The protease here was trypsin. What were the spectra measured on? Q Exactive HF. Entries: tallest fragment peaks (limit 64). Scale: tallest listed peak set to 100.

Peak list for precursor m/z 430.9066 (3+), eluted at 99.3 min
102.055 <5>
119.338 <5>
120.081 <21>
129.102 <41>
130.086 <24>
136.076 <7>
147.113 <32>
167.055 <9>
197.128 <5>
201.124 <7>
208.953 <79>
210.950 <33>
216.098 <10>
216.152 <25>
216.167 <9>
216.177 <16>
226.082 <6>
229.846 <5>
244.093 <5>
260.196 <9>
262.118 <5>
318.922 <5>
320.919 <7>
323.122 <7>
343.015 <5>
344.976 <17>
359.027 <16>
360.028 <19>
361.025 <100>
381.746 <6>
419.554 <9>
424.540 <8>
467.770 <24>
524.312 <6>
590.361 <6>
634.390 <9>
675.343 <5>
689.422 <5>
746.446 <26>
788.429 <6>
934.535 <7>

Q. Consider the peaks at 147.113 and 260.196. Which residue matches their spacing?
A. The step is 113.083; leucine or isoleucine (L/I) has residue mass 113.084 and matches it.

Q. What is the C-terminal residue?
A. Residue: lysine (K).

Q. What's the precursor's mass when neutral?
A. Take the m/z, subtract 1.00728, multiply what remains by 3, and you get 1289.698 Da.

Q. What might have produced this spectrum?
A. NELGDKFNLLK
Estimated probability: 99%

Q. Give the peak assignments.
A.
  129.102 y1-H2O
  147.113 y1
  467.770 y8²⁺
  130.086 y1-NH3
  120.081 immonium F
  216.098 a2
  260.196 y2
  634.390 y5
  934.535 y8
  226.082 b2-H2O
  524.312 y9²⁺
  381.746 y6²⁺
  102.055 immonium E
  244.093 b2

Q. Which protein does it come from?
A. Lysine--tRNA ligase (lysS, B9L9J2, Nautilia profundicola), residues 92 to 102.

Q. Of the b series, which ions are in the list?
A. b2.

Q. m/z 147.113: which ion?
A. m/z 147.113 represents y1, namely the last residue (K), charge 1+.